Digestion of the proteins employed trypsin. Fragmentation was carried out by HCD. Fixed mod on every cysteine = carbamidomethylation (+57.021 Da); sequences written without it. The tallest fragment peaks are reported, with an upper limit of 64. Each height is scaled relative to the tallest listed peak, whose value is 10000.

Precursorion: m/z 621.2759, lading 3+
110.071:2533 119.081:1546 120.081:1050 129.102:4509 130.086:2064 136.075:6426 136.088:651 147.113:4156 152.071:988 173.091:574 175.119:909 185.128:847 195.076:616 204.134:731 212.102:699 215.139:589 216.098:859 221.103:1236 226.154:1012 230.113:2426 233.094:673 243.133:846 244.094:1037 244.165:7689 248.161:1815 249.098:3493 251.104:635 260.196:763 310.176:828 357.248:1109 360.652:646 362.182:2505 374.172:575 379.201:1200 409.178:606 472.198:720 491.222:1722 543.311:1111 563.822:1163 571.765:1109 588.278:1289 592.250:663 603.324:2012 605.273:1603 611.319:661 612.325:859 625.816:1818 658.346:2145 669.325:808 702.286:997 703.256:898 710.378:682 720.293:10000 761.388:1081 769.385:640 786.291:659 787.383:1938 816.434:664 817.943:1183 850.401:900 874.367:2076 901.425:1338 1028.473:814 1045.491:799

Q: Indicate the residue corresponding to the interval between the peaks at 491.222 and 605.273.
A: Gap: 114.051 | Match: asparagine (N) | Residue mass: 114.043

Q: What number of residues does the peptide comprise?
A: 17 amino acid residues.

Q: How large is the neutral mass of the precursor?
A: In daltons, 1860.806, from (m/z − 1.00728) × 3.

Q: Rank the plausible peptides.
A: (pyro)-QHLENDPGSNEDADIPK
Chance of being right: 0.99
Alternative assignments: none close

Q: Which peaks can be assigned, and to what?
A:
m/z 110.071: immonium H
m/z 129.102: y1-H2O
m/z 130.086: y1-NH3
m/z 147.113: y1
m/z 215.139: internal LE-CO
m/z 216.098: internal EN-CO
m/z 221.103: a2
m/z 226.154: y2-H2O
m/z 243.133: internal LE
m/z 244.094: internal EN
m/z 244.165: y2
m/z 249.098: b2
m/z 357.248: y3
m/z 360.652: b6^2+
m/z 362.182: b3
m/z 409.178: b7^2+
m/z 472.198: b9-H2O^2+
m/z 491.222: b4
m/z 543.311: y5
m/z 571.765: y11^2+
m/z 605.273: b5
m/z 658.346: y6
m/z 702.286: b6-H2O
m/z 703.256: b6-NH3
m/z 720.293: b6
m/z 787.383: y7
m/z 874.367: b8
m/z 901.425: y8
m/z 1045.491: y10

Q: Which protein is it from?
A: Thioredoxin-like protein 1 (Txnl1, Q8CDN6, Mus musculus), residues 105 to 121.

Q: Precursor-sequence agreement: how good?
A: Theoretical m/z 621.2781; mass error -3.6 ppm.

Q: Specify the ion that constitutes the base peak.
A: m/z 720.293 is assigned as b6, that is, the first 6 residues (QHLEND), charge 1+.

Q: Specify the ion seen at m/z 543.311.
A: Identity of m/z 543.311: y5 - the last 5 residues (ADIPK), charge 1+.